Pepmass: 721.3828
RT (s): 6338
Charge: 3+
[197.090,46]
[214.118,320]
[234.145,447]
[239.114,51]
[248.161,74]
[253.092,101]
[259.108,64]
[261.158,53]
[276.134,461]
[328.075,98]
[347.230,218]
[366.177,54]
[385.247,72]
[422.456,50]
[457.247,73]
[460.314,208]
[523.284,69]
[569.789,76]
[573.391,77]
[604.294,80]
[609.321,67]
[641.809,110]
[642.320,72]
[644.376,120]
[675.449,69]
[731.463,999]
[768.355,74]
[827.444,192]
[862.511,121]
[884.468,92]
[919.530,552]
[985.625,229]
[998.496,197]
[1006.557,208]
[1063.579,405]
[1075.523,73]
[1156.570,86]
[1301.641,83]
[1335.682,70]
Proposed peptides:
  FQLTHSLGGGTGSGMGTLLLSK 0.50
  FQLTHSLGGGTGSGMGTLLISK 0.50
Precursor neutral mass: 2161.127 Da
Assignments, assuming the first: y2+ 234.145, internal TH 239.114, b2-NH3+ 259.108, b2+ 276.134, y3+ 347.230, internal GTLL 385.247, y4+ 460.314, y11-H2O++ 523.284, b12-H2O++ 569.789, y5+ 573.391, b5-H2O+ 609.321, b14-H2O++ 641.809, y7+ 731.463, b7+ 827.444, y8+ 862.511, b8+ 884.468, y9+ 919.530, b10+ 998.496, y10+ 1006.557, y11+ 1063.579, b12+ 1156.570, y15+ 1335.682

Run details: This one is from Homo sapiens. Recorded for this sample: run type: fraction series; material: cell lysate tryptic digest; method: 2D SCX-RP UHPLC-MS/MS, long gradients; fraction: SCX 100 mM salt step. Dissociation method: HCD.